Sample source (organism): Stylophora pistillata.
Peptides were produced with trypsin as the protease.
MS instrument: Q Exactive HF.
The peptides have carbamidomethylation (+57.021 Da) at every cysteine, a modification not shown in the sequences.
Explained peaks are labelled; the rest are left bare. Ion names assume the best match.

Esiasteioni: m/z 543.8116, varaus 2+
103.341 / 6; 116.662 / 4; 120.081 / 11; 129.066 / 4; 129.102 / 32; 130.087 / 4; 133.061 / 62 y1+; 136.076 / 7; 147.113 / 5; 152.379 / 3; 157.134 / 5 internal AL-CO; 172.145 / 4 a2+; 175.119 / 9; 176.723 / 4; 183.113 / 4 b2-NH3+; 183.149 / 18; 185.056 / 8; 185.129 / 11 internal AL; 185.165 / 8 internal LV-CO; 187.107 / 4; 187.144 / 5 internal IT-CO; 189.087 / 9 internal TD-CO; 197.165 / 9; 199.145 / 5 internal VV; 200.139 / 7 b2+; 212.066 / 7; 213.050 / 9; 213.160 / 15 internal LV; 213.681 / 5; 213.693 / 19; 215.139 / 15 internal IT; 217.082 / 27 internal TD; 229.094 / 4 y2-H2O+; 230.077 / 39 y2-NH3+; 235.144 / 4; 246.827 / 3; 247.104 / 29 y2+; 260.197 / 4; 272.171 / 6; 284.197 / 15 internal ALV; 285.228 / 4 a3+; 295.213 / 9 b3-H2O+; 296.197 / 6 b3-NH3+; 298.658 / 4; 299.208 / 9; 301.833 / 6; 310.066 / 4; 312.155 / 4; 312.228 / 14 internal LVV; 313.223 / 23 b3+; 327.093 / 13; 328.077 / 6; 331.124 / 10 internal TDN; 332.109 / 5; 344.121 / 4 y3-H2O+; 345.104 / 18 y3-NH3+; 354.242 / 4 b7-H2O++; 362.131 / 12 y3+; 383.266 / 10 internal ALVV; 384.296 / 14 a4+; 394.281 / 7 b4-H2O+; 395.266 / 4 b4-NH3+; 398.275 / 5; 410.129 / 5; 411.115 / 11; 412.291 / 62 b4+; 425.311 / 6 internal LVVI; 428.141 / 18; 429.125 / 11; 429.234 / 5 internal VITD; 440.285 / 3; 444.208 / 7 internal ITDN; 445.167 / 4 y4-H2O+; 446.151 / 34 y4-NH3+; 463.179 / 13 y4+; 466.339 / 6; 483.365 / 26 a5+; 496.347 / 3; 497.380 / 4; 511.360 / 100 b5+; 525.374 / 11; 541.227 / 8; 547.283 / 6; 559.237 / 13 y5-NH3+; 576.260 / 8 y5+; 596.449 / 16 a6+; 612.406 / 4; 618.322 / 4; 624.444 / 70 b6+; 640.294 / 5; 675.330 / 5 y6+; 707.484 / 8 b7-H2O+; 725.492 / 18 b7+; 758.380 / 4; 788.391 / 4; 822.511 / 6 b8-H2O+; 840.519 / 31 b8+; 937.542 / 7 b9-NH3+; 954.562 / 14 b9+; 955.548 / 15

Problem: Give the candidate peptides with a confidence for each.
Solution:
#1 KALVVITDNN (99%)

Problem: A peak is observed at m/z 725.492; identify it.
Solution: Ion b7+ is the peak at m/z 725.492: the first 7 residues (KALVVIT), charge 1+.

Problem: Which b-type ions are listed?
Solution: b2, b3, b4, b5, b6, b7, b8 and b9.